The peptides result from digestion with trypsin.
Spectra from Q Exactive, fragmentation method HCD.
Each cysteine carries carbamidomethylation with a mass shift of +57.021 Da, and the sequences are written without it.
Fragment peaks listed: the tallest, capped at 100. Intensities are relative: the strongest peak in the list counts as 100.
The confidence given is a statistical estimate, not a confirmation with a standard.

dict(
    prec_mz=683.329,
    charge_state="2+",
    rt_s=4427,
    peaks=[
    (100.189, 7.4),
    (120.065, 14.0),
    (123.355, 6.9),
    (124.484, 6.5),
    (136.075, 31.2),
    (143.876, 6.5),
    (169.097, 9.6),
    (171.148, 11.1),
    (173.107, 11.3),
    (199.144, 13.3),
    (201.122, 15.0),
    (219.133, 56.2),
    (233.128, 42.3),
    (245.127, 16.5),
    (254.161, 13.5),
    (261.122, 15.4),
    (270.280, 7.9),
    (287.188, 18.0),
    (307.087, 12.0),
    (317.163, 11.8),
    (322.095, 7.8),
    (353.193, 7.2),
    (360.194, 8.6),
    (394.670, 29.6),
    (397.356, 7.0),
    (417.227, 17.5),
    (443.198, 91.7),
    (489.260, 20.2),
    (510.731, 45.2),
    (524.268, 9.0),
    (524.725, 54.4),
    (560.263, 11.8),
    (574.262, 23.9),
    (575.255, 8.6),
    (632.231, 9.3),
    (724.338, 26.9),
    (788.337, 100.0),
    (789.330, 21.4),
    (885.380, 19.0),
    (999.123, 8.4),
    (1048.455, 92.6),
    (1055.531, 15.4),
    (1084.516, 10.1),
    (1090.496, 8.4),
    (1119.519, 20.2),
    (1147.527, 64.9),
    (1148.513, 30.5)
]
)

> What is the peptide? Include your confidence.
  RPASNM[Oxidation]DPYVVT [99%]

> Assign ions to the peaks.
120.065: y1
219.133: y2
254.161: b2
788.337: b7
394.670: b7^2
885.380: b8
443.198: b8^2
1048.455: b9
524.725: b9^2
1147.527: b10
574.262: b10^2
201.122: y2-H2O
724.338: b7-CH4SO
1119.519: a10
169.097: internal PA
171.148: internal VV-CO
199.144: internal VV
233.128: internal PY-CO
261.122: internal PY
360.194: internal PYV
632.231: internal PASNM[Oxidation]D
136.075: Y immonium

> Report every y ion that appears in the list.
y1 and y2.